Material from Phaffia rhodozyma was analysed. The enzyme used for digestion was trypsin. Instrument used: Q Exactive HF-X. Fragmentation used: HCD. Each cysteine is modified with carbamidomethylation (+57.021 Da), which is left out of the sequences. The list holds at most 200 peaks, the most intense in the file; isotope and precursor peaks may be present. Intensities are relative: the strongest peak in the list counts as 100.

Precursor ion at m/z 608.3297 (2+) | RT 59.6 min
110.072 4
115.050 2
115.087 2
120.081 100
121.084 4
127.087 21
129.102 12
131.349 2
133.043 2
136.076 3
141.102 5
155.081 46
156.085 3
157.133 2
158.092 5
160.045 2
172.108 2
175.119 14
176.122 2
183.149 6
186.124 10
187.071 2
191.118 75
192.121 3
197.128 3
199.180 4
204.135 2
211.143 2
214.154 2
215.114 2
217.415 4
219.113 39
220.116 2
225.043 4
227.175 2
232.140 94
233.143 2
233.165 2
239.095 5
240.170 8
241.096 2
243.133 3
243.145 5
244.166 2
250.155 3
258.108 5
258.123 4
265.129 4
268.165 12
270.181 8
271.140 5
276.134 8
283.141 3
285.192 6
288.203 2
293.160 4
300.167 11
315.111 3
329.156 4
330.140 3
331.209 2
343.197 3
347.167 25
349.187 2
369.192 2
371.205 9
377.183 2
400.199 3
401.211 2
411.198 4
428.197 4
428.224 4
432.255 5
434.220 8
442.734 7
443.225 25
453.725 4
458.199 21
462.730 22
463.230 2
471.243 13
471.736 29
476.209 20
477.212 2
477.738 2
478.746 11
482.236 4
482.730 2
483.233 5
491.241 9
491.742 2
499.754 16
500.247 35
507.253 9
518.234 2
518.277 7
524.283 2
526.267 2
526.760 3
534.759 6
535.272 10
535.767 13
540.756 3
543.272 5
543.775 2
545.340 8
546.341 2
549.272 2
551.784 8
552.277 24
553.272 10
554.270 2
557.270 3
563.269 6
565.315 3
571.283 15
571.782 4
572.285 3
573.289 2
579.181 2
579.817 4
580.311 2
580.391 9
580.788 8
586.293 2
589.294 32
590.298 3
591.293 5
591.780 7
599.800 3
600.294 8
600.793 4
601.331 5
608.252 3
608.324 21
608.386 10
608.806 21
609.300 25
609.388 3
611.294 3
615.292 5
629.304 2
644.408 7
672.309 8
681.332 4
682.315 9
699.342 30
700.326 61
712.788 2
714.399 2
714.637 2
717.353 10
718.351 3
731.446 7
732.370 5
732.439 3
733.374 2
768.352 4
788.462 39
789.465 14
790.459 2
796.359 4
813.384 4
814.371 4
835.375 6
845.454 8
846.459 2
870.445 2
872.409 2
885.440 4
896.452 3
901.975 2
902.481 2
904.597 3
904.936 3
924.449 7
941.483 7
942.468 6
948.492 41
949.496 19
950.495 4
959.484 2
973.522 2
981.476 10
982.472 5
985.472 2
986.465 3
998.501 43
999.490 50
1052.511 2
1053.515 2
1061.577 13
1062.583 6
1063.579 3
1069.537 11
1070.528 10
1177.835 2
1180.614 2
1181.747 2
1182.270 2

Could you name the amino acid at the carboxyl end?
Arginine, i.e. R.

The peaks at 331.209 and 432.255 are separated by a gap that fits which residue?
The interval measures 101.046 and matches threonine (T), residue mass 101.048.

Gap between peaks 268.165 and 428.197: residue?
A difference of 160.032 is observed; it matches cysteine (C) with carbamidomethylation, residue mass 160.031.

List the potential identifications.
GPLCGSVITGVR (very strong, 99%)

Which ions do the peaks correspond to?
127.087 a2 | 133.043 imm(C(cam)) | 155.081 b2 | 156.085 b2 isotope | 158.092 y1-NH3 | 175.119 y1 | 176.122 y1 isotope | 240.170 a3 | 250.155 b3-H2O | 268.165 b3 | 331.209 y3 | 400.199 a4 | 428.197 b4 | 432.255 y4 | 545.340 y5 | 546.341 y5 isotope | 579.817 y11++ | 644.408 y6 | 731.446 y7 | 788.462 y8 | 789.465 y8 isotope | 942.468 b10 | 948.492 y9 | 949.496 y9 isotope | 950.495 y9 2nd isotope | 1061.577 y10 | 1062.583 y10 isotope | 1063.579 y10 2nd isotope

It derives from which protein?
Elongation factor G, mitochondrial (MEF1, A0A0F7SFD6), residues 660 to 671.